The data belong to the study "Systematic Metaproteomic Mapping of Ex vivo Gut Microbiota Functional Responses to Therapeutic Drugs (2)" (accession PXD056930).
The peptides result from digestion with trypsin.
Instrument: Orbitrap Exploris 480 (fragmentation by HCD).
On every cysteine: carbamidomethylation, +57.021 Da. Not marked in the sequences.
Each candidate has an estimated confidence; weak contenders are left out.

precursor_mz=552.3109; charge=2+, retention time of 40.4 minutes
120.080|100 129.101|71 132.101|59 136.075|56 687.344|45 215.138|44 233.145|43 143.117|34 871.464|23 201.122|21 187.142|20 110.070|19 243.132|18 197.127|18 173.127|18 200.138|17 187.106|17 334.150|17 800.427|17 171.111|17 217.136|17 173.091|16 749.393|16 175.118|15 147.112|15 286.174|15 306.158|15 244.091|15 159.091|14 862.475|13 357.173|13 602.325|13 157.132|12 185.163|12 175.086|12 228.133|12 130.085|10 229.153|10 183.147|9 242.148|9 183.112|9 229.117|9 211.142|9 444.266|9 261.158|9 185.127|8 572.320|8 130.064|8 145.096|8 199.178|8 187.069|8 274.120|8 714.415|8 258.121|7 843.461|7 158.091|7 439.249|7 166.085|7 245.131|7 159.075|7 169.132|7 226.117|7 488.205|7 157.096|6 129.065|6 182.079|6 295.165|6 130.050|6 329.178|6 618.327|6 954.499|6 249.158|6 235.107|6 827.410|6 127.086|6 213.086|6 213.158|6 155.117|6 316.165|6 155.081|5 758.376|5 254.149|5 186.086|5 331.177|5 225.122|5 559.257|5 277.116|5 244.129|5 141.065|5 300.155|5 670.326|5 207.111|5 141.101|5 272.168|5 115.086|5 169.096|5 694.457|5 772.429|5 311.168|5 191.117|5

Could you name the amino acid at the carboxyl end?
Leucine or isoleucine, i.e. L/I.

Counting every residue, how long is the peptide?
The peptide is 10 residues long.

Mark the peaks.
132.10 -> y1, 233.15 -> y2, 200.14 -> b2, 331.18 -> b3, 572.32 -> b5, 687.34 -> b6, 800.43 -> b7, 871.46 -> b8, 215.14 -> y2-H2O, 286.17 -> y3-H2O, 183.11 -> b2-NH3, 954.50 -> b9-H2O, 772.43 -> a7, 300.16 -> DIA internal, 316.17 -> AML internal, 357.17 -> LQD internal

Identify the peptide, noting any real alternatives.
- KAMLQDIATL	very high

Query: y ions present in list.
y1 and y2.

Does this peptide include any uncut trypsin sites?
Uncut after K1; total 1.

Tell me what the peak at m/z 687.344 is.
The peak at m/z 687.344 belongs to b6, i.e. the first 6 residues (KAMLQD), charge 1+.

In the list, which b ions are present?
b2, b3, b5, b6, b7 and b8.